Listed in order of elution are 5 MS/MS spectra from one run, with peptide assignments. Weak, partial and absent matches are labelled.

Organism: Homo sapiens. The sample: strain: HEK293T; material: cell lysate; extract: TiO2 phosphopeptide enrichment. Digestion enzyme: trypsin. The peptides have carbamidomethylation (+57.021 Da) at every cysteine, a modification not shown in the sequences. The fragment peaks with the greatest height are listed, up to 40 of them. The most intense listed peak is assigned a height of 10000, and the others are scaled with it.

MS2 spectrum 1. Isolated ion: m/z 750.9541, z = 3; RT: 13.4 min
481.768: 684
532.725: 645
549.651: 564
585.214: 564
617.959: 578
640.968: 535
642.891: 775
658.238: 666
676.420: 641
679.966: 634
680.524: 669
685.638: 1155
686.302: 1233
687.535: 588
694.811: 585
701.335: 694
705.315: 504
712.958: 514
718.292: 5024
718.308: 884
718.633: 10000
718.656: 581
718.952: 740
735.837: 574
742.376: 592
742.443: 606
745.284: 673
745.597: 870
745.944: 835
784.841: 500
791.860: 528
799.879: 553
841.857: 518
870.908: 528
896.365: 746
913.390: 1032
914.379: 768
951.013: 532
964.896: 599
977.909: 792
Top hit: S(+79.97)EEEQS(+79.97)SSS(+79.97)VKKDETNVK
Posterior probability: 0.20
Also possible: S(+79.97)EEEQS(+79.97)SSSVKKDET(+79.97)NVK (prob. 0.15); S(+79.97)EEEQS(+79.97)SS(+79.97)SVKKDETNVK (prob. 0.15); S(+79.97)EEEQS(+79.97)S(+79.97)SSVKKDETNVK (prob. 0.15)
These differ only in where the modification sits.
Explained peaks (top candidate):
y12++	701.335
y13++	784.841
y15++	913.390
y16++	977.909
y13-H3PO4++	735.837
y14-H3PO4++	799.879
b5-H3PO4	585.214
parent-H3PO4+++	718.292
parent-NH3+++	745.284
parent-H3PO4+++ M+1	718.633

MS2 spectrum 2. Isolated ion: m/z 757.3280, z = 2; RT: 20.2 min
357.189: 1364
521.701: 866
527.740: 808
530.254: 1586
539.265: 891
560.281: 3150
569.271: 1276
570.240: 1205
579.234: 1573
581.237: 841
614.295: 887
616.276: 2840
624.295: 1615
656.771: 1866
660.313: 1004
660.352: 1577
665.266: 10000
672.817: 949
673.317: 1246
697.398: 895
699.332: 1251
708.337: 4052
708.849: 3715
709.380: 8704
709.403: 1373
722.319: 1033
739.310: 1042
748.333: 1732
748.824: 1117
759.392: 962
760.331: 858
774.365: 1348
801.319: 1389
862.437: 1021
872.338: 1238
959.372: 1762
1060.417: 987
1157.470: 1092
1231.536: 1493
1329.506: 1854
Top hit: AIN(+0.98)GPTS(+79.97)ASGDDISK
Posterior probability: 0.65
Explained peaks:
y9	959.372
y10	1060.417
y11	1157.470
y11++	579.234
y13	1329.506
y13++	665.266
y8-H2O	774.365
y10-H2O++	521.701
y11-H3PO4++	530.254
y11-H2O++	570.240
y13-H3PO4	1231.536
y13-H3PO4++	616.276
y14-H3PO4++	672.817
b7-H3PO4	624.295
parent-H3PO4++	708.337
parent-H2O++	748.333
parent-NH3++	748.824
y14-H3PO4++ M+1	673.317

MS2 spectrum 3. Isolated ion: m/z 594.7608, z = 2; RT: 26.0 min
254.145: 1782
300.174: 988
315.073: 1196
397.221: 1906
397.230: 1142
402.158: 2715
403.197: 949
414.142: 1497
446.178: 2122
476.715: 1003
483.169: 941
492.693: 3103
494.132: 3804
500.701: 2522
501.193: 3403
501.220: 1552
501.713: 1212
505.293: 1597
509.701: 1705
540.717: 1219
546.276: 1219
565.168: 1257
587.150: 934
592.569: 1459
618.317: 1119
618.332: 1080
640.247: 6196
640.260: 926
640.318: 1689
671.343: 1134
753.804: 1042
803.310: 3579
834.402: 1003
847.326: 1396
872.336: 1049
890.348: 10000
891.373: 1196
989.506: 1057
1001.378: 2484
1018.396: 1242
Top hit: GLQSYY(+79.97)AVAH
Posterior probability: 0.99
Molecular formula: C51H74N13O18P | Protein: SWI/SNF-related matrix-associated actin-dependent regulator of chromatin subfamily A member 4 (SMARCA4, P51532) | Location: 727-736 | Peptide ends: one end was not made by the enzyme | Residues whose order the peaks leave open: G1-L2, A7-H10
Explained peaks:
y4	397.221
y5	640.247
y6	803.310
y6++	402.158
y7	890.348
y8	1018.396
y8++	509.701
y7-H2O	872.336
y8-NH3	1001.378
y8-H2O++	500.701
y8-NH3++	501.193
int Y(+79.97)A	315.073
int Y(+79.97)AV	414.142
int SYY(+79.97)	494.132
int SYY(+79.97)A	565.168

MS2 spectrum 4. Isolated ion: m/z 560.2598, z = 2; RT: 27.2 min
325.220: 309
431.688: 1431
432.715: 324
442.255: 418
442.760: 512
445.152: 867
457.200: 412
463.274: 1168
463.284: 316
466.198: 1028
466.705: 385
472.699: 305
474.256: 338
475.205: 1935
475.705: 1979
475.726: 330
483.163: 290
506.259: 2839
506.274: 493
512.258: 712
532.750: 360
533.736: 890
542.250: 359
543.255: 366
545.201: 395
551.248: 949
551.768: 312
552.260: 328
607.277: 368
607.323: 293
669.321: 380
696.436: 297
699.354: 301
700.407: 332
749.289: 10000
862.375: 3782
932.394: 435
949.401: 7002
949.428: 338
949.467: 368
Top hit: GLSLY(+79.97)TTER
Posterior probability: 0.98
Molecular formula: C45H75N12O19P | Peptide ends: one end was not made by the enzyme | Residues whose order the peaks leave open: G1-L2, T6-R9
Explained peaks:
y4	506.259
y5	749.289
y6	862.375
y6++	431.688
y7	949.401
y7++	475.205
y7-NH3	932.394
y7-H2O++	466.198
parent-H2O++	551.248
int SLY(+79.97)T	545.201
y7++ M+1	475.705

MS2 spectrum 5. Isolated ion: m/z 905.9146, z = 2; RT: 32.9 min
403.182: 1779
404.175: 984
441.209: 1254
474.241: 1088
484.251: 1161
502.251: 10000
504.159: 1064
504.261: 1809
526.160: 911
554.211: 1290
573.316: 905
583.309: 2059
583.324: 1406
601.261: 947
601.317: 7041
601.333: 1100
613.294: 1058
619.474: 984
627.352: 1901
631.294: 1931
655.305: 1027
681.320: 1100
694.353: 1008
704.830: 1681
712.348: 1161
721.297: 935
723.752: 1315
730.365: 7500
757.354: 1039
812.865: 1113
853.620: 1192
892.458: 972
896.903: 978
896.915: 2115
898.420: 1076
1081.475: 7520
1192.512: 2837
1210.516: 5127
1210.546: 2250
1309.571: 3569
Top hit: VSDTVVEPY(+79.97)NATLSVH
Posterior probability: 0.90
Molecular formula: C76H120N19O30P | Peptide ends: one end was not made by the enzyme | Residues whose order the peaks leave open: V1-S2, D3-T4, P8-N10, A11-H16
Explained peaks:
y6	627.352
y9	1081.475
y10	1210.516
y11	1309.571
y11++	655.305
y12++	704.830
y14++	812.865
b4	403.182
b5	502.251
b6	601.317
b7	730.365
y10-H2O	1192.512
b6-H2O	583.309
b7-H2O	712.348
parent-H2O++	896.915